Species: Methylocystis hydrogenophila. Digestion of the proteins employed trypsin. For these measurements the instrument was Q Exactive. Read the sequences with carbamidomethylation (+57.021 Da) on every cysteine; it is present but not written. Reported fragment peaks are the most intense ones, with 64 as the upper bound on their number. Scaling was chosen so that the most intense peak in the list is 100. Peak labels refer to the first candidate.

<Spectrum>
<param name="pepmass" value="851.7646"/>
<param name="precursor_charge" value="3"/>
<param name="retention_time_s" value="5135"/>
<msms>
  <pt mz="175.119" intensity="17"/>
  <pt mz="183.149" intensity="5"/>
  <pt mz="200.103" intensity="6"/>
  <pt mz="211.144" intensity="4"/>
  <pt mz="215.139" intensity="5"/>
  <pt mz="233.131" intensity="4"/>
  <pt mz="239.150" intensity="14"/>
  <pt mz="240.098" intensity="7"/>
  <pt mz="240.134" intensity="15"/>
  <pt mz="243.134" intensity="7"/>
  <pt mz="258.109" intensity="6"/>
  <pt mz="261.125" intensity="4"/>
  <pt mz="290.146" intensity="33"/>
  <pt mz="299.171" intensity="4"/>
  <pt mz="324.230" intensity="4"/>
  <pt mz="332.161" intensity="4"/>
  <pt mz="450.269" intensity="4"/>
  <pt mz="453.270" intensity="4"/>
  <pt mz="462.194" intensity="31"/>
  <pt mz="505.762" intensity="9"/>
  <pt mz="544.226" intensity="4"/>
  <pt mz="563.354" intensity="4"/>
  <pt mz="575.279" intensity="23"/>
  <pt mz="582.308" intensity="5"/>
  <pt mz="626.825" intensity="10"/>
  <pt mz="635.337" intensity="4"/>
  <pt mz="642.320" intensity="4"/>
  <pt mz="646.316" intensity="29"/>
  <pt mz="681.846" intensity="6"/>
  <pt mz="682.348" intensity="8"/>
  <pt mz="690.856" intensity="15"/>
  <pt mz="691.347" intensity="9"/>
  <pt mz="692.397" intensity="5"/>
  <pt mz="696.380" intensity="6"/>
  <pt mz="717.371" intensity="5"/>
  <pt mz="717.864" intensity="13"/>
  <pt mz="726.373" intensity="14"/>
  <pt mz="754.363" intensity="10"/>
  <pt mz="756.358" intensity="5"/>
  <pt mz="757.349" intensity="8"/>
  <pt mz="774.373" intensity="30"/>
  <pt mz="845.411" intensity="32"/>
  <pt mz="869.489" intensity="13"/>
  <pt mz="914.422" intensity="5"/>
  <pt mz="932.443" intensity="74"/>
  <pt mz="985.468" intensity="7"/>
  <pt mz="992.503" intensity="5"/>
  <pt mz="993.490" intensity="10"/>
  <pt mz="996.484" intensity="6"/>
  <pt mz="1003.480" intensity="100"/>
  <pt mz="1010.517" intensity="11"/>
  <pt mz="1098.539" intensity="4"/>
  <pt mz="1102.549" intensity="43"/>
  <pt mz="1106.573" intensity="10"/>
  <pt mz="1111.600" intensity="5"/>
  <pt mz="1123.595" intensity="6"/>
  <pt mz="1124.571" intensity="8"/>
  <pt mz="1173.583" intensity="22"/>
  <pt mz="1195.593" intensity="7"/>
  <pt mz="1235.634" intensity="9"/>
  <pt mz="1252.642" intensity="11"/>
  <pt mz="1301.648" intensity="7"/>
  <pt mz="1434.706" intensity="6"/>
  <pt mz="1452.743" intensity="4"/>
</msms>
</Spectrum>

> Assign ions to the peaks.
175.119,y1 +R
290.146,y2 +D
462.194,y4 +GD
575.279,y5 +I
646.316,y6 +A
774.373,y7 +Q
845.411,y8 +A
932.443,y9 +S
1003.480,y10 +A
1102.549,y11 +V
1173.583,y12 +A
1301.648,y13 +Q
1010.517,b9
505.762,b9^2
1123.595,b10 +I
1252.642,b11 +E
626.825,b11^2
690.856,b12^2 +Q
726.373,b13^2 +A
756.358,y7-H2O
757.349,y7-NH3
985.468,y10-H2O
642.320,y13-H2O^2
239.150,b2-H2O
240.134,b2-NH3
450.269,b4-NH3
563.354,b5-NH3
692.397,b6-NH3
992.503,b9-H2O
993.490,b9-NH3
1106.573,b10-NH3
681.846,b12-H2O^2
1434.706,b13-NH3
717.371,b13-H2O^2
717.864,b13-NH3^2
183.149,internal-PI-CO
200.103,internal-QA
211.144,internal-PI
215.139,internal-LE-CO
240.098,internal-EQ-H2O
243.134,internal-LE
258.109,internal-EQ
299.171,internal-QAV
324.230,internal-PIL
453.270,internal-PILE
682.348,b12-H2O^2 isotope

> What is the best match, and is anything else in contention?
QKPILEEGDIEQAVASAQAIGDDR
How sure: 99%